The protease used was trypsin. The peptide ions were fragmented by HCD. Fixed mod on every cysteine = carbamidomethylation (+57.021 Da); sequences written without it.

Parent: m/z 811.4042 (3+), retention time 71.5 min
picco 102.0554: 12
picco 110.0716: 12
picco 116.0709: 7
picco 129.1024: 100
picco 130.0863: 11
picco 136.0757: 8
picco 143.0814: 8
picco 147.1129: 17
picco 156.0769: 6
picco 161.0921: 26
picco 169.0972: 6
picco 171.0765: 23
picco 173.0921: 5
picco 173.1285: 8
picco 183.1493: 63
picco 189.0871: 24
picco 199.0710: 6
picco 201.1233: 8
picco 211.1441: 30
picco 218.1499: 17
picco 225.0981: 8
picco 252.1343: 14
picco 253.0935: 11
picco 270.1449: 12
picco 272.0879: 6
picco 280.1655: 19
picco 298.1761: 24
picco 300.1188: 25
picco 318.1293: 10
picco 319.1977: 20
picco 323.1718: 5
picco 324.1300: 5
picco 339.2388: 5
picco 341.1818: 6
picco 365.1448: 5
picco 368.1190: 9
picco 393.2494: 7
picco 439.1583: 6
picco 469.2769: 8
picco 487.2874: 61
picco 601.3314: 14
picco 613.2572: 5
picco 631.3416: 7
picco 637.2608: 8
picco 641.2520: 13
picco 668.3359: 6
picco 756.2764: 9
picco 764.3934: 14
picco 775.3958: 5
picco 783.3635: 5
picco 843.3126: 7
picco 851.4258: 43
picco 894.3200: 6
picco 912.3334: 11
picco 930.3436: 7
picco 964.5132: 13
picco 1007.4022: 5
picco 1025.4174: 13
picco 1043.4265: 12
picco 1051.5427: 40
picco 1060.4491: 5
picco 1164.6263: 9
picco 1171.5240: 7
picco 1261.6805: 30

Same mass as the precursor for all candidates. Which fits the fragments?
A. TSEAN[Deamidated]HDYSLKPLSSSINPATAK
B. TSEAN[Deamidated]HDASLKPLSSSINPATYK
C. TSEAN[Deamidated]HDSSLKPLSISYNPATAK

Result: C, TSEAN[Deamidated]HDSSLKPLSISYNPATAK. The matched b and y ions number 9 for A, 5 for B and 20 for C.

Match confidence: fairly confident
Peak assignments: 147.1129 y1, 218.1499 y2, 319.1977 y3, 487.2874 y5, 601.3314 y6, 764.3934 y7, 851.4258 y8, 964.5132 y9, 1051.5427 y10, 1164.6263 y11, 1261.6805 y12, 631.3416 y12++, 189.0871 b2, 318.1293 b3, 641.2520 b6, 756.2764 b7, 843.3126 b8, 930.3436 b9, 1043.4265 b10, 1171.5240 b11, 129.1024 y1-H2O, 130.0863 y1-NH3, 201.1233 y2-NH3, 469.2769 y5-H2O, 171.0765 b2-H2O, 300.1188 b3-H2O, 912.3334 b9-H2O, 1025.4174 b10-H2O, 161.0921 a2, 613.2572 a6, 169.0972 internal-PA, 173.0921 internal-AT, 183.1493 internal-PL-CO, 211.1441 internal-PL, 225.0981 internal-N[Deamidated]H-CO, 252.1343 internal-PAT-H2O, 253.0935 internal-N[Deamidated]H, 270.1449 internal-PAT, 280.1655 internal-PLS-H2O, 298.1761 internal-PLS, 324.1300 internal-AN[Deamidated]H, 339.2388 internal-LKP, 341.1818 internal-PATA, 365.1448 internal-SYN, 368.1190 internal-N[Deamidated]HD, 439.1583 internal-AN[Deamidated]HD, 102.0554 E immonium, 110.0716 H immonium, 136.0757 Y immonium